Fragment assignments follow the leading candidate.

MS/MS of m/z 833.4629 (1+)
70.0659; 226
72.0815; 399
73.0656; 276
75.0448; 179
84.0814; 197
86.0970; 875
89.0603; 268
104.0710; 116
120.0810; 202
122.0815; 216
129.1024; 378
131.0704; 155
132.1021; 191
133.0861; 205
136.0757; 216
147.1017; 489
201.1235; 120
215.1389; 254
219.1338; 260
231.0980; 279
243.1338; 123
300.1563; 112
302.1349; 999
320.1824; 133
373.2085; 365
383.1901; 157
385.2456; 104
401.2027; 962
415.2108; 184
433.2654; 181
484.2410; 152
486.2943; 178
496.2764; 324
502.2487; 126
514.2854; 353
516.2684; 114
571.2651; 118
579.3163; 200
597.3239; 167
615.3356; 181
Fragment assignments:
y1 132.1021
y2 219.1338
y3 320.1824
y4 433.2654
b2 231.0980
b3 302.1349
b4 401.2027
b5 514.2854
b6 615.3356
y2-18 201.1235
b4-18 383.1901
b5-18 496.2764
b6-18 597.3239
a4 373.2085
a5 486.2943
internal LT 215.1389
internal EAV 300.1563
internal AVLT 385.2456
V immonium 72.0815
L/I immonium 86.0970
Call: TEAVLTSL - high, 98%
Mods: none | Molecular formula: C36H64N8O14 | Precursor error: +1.7 ppm | Backbone bonds with an ion: 6 of 7 | Source protein: Protein MON2 homolog (MON2, Q7Z3U7) | Residues: 1324-1331 | Measured neutral mass: 832.456 Da | Order not fixed by the main ion series: T1-E2

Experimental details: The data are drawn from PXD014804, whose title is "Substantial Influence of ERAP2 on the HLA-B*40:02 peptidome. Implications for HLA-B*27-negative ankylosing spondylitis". Species of origin: Homo sapiens. Experimental condition: strain: HMy2.C1R transfected with HLA-B*40:02; material: B lymphoblastoid cells; extract: HLA class I-bound peptides (W6/32 immunoaffinity, acid elution). Digestion: none; peptides measured without protease treatment. Tandem mass spectra were obtained on Q Exactive by means of HCD fragmentation.